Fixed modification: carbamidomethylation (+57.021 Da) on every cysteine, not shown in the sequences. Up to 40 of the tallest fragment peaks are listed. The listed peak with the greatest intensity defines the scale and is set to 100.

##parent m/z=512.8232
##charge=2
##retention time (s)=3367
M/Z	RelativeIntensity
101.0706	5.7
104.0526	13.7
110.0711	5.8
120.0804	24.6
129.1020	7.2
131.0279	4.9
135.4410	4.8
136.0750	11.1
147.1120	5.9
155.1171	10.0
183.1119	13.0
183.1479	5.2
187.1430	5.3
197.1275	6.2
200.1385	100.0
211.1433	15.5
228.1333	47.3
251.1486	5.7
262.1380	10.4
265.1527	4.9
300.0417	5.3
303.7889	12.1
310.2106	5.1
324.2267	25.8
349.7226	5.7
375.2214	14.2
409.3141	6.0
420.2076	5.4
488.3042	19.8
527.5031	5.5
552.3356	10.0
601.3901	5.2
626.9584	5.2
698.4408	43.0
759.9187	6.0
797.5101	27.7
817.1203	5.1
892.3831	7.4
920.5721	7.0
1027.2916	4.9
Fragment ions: 129.1020 [y1-H2O+]; 147.1120 [y1+]; 183.1479 [internal-PL-CO]; 197.1275 [internal-VP]; 200.1385 [a2+]; 211.1433 [internal-PL]; 228.1333 [b2+]; 262.1380 [y2+]; 310.2106 [internal-IVP]; 324.2267 [internal-PLL]; 349.7226 [y6++]; 375.2214 [y3+]; 488.3042 [y4+]; 552.3356 [internal-PLLLD]; 601.3901 [y5+]; 698.4408 [y6+]; 797.5101 [y7+]
Assignment: NIVPLLLDK (0.99)
Modifications: none | Molecular formula: C48H85N11O13 | Monoisotopic mass: 1023.6328 Da | Intensity explained: 66% | Backbone bonds with an ion: 7 of 8 | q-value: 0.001 | Order not shown by the fragments: N1-I2

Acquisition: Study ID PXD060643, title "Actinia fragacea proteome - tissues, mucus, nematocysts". The sample is from Actinia fragacea. Peptides were produced with trypsin as the protease. The peptide ions were fragmented by HCD; the mass spectrometer was Q Exactive HF.